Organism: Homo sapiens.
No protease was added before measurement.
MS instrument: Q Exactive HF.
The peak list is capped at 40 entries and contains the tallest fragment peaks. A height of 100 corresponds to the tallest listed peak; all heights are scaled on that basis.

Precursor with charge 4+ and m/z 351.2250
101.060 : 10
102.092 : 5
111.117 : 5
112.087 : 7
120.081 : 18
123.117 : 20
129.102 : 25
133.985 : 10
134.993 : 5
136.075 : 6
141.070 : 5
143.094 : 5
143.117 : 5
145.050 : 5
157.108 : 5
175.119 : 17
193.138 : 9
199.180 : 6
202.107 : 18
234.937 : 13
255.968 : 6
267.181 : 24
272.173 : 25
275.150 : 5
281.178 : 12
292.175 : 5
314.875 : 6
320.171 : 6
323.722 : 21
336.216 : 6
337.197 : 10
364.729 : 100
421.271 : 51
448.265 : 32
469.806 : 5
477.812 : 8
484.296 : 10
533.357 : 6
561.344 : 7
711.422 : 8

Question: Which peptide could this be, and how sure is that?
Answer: {"RYKLLGGLAVRR": 0.99}

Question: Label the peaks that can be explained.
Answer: immonium R-NH3 = 112.087, immonium Y = 136.075, y1-H2O+ = 157.108, y1+ = 175.119, b4-H2O++ = 272.173, b4++ = 281.178, a2+ = 292.175, b2+ = 320.171, y6++ = 336.216, y7++ = 364.729, y8++ = 421.271, b3+ = 448.265, y9++ = 477.812, y4-NH3+ = 484.296, a4+ = 533.357, b4+ = 561.344, y7-NH3+ = 711.422

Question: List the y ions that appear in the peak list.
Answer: y1, y6, y7, y8 and y9.

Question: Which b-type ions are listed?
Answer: b2, b3 and b4.

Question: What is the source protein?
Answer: Small ribosomal subunit protein uS3 (RPS3, P23396), residues 106 to 117.